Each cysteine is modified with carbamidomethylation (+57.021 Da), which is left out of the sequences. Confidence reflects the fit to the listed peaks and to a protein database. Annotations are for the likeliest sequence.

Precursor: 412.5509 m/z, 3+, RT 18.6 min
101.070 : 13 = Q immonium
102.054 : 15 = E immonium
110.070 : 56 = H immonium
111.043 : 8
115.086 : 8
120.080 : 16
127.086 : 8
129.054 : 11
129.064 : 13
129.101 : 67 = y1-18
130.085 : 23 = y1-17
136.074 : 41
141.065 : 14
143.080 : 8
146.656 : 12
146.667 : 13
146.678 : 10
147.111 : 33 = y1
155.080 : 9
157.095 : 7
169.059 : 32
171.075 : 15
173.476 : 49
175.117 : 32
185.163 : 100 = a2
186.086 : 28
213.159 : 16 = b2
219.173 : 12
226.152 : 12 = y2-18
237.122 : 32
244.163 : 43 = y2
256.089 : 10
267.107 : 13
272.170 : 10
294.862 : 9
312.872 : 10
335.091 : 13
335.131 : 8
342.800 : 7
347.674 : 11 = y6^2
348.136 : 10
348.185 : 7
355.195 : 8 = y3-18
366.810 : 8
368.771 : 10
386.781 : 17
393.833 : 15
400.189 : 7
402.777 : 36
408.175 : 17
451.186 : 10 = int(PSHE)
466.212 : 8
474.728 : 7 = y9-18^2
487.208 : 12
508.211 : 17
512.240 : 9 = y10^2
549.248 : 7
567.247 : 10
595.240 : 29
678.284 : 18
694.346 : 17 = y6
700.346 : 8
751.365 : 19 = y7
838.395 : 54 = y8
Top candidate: LVGQSGPSHEPK
Reliability: confident, 99%
Lower-ranked matches: none
Modified residues: none
Chemical formula: C53H86N16O18
Precursor mass error: +0.2 ppm
Explained intensity: 42%
Cleavages seen: 6 of 11
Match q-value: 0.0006
Observed mass: 1234.631 Da
Residues whose order the peaks leave open: L1-V2, G3-Q4, P7-E10

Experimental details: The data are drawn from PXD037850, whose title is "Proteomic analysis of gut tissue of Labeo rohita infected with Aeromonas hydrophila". Species of origin: Labeo rohita. Sample conditions: material: intestine tissue; treatment: vehicle (PBS injection); time: 48 hours post infection. The protease used was trypsin. Acquisition: HCD on Orbitrap Fusion.